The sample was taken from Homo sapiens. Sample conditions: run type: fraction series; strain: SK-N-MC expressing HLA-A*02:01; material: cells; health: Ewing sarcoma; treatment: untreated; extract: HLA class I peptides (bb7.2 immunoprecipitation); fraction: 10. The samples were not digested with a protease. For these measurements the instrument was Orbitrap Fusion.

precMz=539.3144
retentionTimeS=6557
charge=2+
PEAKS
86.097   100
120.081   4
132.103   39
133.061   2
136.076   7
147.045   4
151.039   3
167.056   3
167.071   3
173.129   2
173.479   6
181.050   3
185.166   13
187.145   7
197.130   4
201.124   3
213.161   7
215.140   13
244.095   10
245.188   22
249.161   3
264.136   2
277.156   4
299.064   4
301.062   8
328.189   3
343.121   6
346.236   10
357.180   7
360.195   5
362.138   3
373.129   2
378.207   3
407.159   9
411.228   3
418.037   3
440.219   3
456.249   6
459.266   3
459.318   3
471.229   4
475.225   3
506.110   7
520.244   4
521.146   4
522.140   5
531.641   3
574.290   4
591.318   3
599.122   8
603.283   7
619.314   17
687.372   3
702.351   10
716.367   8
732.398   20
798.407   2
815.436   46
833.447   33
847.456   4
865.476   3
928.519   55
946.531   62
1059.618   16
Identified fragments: y1 +L = 132.103, y2 +L = 245.188, y3 +T = 346.236, y4 +L = 459.318, y7 +DQY = 865.476, b2 +VL = 213.161, b3 +D = 328.189, b4 +Q = 456.249, b5 +Y = 619.314, b6 +L = 732.398, b7 +T = 833.447, b8 +L = 946.531, y7-H2O = 847.456, b7-H2O = 815.436, b8-H2O = 928.519, a2 = 185.166, a5 = 591.318, internal-LT-CO = 187.145, internal-LT-H2O = 197.130, internal-LT = 215.140, internal-DQ = 244.095, internal-YL-CO = 249.161, internal-YL = 277.156, internal-LDQ = 357.180, internal-YLT-H2O = 360.195, internal-YLT = 378.207, internal-DQY = 407.159, internal-LDQY = 520.244, L/I immonium = 86.097, Y immonium = 136.076
Peptide candidates:
* VLDQYLTLL - likely
* GGEIYVLTLI - long shot
Another sequence also explains some of the peaks.